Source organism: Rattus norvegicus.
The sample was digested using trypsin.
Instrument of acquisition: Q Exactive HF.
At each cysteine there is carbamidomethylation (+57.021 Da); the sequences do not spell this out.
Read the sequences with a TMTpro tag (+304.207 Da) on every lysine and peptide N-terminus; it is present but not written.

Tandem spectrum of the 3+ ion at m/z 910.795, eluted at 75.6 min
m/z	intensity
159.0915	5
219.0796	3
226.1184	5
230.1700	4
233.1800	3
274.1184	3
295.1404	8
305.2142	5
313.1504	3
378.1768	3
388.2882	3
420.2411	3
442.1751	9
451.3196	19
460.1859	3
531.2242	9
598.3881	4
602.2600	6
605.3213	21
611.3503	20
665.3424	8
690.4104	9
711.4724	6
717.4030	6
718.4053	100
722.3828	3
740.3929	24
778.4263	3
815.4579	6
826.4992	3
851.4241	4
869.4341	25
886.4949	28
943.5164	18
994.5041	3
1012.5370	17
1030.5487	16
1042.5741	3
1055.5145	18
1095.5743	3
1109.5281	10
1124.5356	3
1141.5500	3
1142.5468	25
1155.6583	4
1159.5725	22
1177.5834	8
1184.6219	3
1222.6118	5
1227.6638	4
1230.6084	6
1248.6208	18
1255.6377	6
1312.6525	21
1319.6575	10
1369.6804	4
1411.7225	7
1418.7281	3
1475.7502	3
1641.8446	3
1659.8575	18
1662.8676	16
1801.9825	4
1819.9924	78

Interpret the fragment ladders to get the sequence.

Taking the precursor at m/z 910.795 with its charge of 3+, we get a neutral mass of 2729.363 Da.

y series | from C-terminus | start H2O + H+ (19.018):
y1 451.3196: +432.3018 = K(+304.21)
y2 611.3503: +160.0307 = C(+57.02)
y3 740.3929: +129.0426 = E
y4 869.4341: +129.0412 = E
y5 1055.5145: +186.0804 = W
y6 1142.5468: +87.0323 = S
y7 1255.6377: +113.0909 = L/I
y8 1312.6525: +57.0148 = G
y9 1411.7225: +99.0700 = V
Gap from the last y ion to MH+: 1318.65 = residues left unassigned

The b series goes from the N-terminus, and its starting value is a proton (1.007):
b1 420.2411: +419.2338 = D with the terminal +304.21
b3 605.3213: +185.0802 = a gap that may be A + N, or G + Q (this step gives no order)
b4 718.4053: +113.0840 = L/I
b5 815.4579: +97.0526 = P
b6 886.4949: +71.0370 = A
b7 943.5164: +57.0215 = G
b8 1030.5487: +87.0323 = S
b9 1177.5834: +147.0347 = M(+15.99)
b10 1248.6208: +71.0374 = A
b11 1319.6575: +71.0367 = A
b12 1418.7281: +99.0706 = V
b13 1475.7502: +57.0221 = G

The steps fix D<gap 185.0802>LPAGSM[Oxidation]AAVGLSWEECK, where a mass stands for residues that they leave open. I and L are not distinguished.

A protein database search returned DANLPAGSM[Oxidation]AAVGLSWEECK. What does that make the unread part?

185.0802: AN, 185.080 by calculation
Its calculated mass is 2729.365 Da, and the precursor gives 2729.363.

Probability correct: 0.99
Marked peaks:
- b4, 718.4053
- b6, 886.4949
- y6, 1142.5468
- y4, 869.4341
- y3, 740.3929
- b9-H2O, 1159.5725
- y8, 1312.6525
- b3, 605.3213
- y2, 611.3503
- y1, 451.3196
- y5, 1055.5145
- b7, 943.5164
- b10, 1248.6208
- b8-H2O, 1012.5370
- b8, 1030.5487
- b11, 1319.6575
- a4, 690.4104
- PAGSM[Oxidation]A internal, 531.2242
- b9, 1177.5834
- y9, 1411.7225
- b5, 815.4579
- y7, 1255.6377
- b10-H2O, 1230.6084
- PAG internal, 226.1184
- whole tag, 305.2142
- immonium W, 159.0915
- y4-H2O, 851.4241
- y3-H2O, 722.3828
- PAGSM[Oxidation] internal, 460.1859
- M[Oxidation]A internal, 219.0796
- y6-H2O, 1124.5356
- b12, 1418.7281
- SW internal, 274.1184
- b13, 1475.7502
- b1, 420.2411
- b10-CH4SO, 1184.6219
- PAGS internal, 313.1504